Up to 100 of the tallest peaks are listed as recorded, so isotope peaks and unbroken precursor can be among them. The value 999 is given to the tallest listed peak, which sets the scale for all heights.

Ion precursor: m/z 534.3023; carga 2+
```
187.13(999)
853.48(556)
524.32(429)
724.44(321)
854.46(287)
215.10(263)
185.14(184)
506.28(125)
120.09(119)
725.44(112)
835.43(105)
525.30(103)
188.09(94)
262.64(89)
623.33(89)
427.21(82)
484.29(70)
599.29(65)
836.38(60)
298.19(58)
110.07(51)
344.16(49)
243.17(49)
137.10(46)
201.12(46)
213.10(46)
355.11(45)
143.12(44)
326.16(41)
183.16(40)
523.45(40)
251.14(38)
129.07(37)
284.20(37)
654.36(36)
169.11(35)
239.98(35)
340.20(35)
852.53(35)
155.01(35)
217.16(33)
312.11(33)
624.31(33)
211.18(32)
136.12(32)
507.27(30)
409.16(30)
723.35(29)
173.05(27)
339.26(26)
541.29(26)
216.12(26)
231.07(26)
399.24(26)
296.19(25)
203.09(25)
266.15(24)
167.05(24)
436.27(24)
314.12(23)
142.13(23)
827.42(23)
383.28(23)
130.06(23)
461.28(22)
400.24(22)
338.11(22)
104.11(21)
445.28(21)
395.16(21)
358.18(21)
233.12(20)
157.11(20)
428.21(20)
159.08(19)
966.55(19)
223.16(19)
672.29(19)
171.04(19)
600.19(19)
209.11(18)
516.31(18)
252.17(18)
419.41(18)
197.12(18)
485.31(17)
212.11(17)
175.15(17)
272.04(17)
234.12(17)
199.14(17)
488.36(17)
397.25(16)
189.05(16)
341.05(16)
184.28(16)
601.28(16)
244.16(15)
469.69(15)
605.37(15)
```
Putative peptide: TLETVPLER[+10.0083]
Posterior probability: 99%
Formula: C40[13C]6H80N8[15N]4O16
Calculated mass: 1066.5898 Da
Precursor mass error: +0.2 ppm
Share of listed intensity explained: 61%
Fragment matches:
185.14,y1
314.12,y2
524.32,y4
262.64,y4++
623.33,y5
724.44,y6
853.48,y7
215.10,b2
344.16,b3
445.28,b4
296.19,y2-H2O
506.28,y4-H2O
835.43,y7-H2O
326.16,b3-H2O
187.13,a2
427.21,y3 or b4-H2O
624.31,y5 M+1
725.44,y6 M+1
854.46,y7 M+1

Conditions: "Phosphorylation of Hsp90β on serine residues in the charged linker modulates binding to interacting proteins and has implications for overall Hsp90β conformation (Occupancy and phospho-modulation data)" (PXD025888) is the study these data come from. Source species: Homo sapiens. The experiment used Orbitrap Fusion as its mass spectrometer. Fragment m/z values are accurate only to about 0.5.